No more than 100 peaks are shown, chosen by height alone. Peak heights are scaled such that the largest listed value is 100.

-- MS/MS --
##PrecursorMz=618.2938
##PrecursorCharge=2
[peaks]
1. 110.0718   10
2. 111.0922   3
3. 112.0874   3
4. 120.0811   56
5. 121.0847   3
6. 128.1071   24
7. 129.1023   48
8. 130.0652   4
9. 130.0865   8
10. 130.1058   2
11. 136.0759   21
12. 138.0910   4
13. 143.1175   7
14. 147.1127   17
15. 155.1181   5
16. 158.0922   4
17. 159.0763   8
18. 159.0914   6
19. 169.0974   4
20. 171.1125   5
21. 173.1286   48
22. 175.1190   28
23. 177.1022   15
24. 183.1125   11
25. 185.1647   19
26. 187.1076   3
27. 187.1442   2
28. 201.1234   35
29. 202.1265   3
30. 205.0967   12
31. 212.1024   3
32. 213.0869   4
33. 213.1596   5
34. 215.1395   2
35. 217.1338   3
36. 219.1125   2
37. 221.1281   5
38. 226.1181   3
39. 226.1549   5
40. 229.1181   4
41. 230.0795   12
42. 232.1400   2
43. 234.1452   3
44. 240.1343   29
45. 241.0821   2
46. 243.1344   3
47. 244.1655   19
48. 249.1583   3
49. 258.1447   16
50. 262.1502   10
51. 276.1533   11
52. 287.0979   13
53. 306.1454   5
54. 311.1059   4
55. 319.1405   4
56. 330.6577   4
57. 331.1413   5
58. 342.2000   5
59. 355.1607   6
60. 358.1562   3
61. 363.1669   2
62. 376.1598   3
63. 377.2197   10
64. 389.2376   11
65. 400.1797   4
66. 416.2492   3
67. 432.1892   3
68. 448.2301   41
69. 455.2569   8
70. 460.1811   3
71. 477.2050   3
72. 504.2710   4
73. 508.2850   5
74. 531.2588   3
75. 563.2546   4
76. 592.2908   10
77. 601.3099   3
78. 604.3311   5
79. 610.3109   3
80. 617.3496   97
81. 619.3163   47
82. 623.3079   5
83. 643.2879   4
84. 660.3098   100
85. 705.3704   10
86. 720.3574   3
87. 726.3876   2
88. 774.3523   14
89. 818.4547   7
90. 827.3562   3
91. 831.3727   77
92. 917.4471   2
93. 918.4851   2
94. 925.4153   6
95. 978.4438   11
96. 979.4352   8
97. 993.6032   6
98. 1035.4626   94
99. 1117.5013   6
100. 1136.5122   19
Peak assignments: y1 = 175.1190, y2 = 262.1502, y3 = 448.2301, y4 = 563.2546, y5 = 660.3098, y5++ = 330.6577, y6 = 774.3523, y7 = 831.3727, y8 = 978.4438, y9 = 1035.4626, y10 = 1136.5122, b2 = 201.1234, b3 = 258.1447, y1-NH3 = 158.0922, y5-NH3 = 643.2879, b2-H2O = 183.1125, b3-H2O = 240.1343, a2 = 173.1286, TG internal = 159.0763, GF-CO internal = 177.1022, GF internal = 205.0967, NP internal = 212.1024, PD internal = 213.0869, TGF internal = 306.1454, FGN internal = 319.1405, TGFG internal = 363.1669, GFGN internal = 376.1598, imm. R-NH3 = 112.0874, imm. F = 120.0811, imm. W = 159.0914, imm. F 13C = 121.0847, b2 13C = 202.1265
Assignment: VTGFGNPDWSR 99%
PTMs: none; Formula: C55H78N16O17; Share of listed intensity explained: 53%; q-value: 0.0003; Protein match: Amidase domain-containing protein (LOC100844843, I1J3T5); Position in protein: 48-58; Species: Brachypodium distachyon

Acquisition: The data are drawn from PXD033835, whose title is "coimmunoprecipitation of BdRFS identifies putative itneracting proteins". This one is from Brachypodium distachyon. The sample: material: leaf; health: healthy; extract: co-immunoprecipitation eluate, in-gel trypsin digest. Protein cleavage by trypsin. Spectrometer: Q Exactive HF. These are deconvoluted peaks, so an ion of higher charge, the precursor included, can appear at its 1+ m/z.